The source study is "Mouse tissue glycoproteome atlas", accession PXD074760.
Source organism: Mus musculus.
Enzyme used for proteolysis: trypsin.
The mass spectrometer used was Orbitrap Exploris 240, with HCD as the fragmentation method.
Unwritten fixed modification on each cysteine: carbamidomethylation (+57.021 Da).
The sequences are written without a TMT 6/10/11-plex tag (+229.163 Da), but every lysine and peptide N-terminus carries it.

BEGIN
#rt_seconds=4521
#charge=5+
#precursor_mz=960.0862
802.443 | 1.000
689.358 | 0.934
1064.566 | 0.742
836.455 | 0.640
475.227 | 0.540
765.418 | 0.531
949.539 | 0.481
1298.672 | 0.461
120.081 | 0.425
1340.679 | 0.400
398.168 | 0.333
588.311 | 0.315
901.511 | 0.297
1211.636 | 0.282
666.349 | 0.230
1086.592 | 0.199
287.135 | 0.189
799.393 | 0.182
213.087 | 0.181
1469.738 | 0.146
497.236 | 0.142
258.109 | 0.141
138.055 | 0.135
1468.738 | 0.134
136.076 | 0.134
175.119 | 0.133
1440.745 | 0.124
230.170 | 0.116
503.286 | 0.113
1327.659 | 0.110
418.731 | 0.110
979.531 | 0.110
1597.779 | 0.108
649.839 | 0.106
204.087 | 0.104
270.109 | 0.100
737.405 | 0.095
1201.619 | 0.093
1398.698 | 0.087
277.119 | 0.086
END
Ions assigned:
120.081  immonium F
136.076  immonium Y
175.119  y1
213.087  PD internal
230.170  intact tag
258.109  EQ internal
270.109  PDG internal
277.119  FE internal
287.135  y2-17
398.168  PDGQ internal
475.227  y4
497.236  PDGQV internal
503.286  b2
588.311  y5
649.839  y12^2+
666.349  b3
689.358  y6
737.405  EKSY internal
765.418  b4
802.443  y7
836.455  b5
901.511  y8
949.539  b6
1064.566  b7
1086.592  y10
1201.619  y11
1211.636  b8
1298.672  y12
1340.679  b9
1440.745  y25^2+
1468.738  b10
1469.738  b10 M+1
1597.779  b11
Possible peptides:
  LCYVALDFEQEM[Oxidation]ATAASSSSLEKSYELPDGQVITIGNER 0.99
Elemental formula: C202[13C]8H333N49[15N]2O72S2; Cleavages seen: 20 of 38; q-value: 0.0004